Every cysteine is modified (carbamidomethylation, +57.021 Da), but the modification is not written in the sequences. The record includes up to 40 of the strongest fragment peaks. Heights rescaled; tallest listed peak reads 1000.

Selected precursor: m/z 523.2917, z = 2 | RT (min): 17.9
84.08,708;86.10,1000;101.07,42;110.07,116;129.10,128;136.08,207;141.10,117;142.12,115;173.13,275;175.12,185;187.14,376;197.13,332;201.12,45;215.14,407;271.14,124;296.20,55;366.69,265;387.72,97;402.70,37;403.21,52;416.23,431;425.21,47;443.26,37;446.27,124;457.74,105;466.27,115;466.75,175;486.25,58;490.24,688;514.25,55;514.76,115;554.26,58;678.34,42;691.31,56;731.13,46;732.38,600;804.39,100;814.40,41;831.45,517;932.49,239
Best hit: ITVK[+114.0429]SNNR (near certain, 99%)
Formula: C42H76N16O15
Intensity explained: 69%
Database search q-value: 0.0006
Species: Mus musculus
Assigned peaks:
Imm-L/I 86.10
int. TV-CO 173.13
y1 175.12
a2 187.14
b2-H2O 197.13
int. TV 201.12
b2 215.14
b3-H2O 296.20
y5 2+ 366.69
y3 403.21
y6 2+ 416.23
int. TVK[+114.0429] 443.26
y7-H2O 2+ 457.74
y7 2+ 466.75
y4 490.24
y5 732.38
y6 831.45
y7 932.49

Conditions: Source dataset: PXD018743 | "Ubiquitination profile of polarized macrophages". The sample was taken from Mus musculus. Urea lysis, DTT reduction, iodoacetamide alkylation, trypsin digestion, C18 desalting, K-ε-GG antibody enrichment (PTMScan); nanoLC on 30 cm C18 column, Q Exactive Plus data-dependent top 10, positive mode. Recorded for this sample: material: macrophages; treatment: interleukin-4; extract: K-ε-GG ubiquitin remnant peptide enrichment. The digestion used trypsin. The experiment used HCD for fragmentation.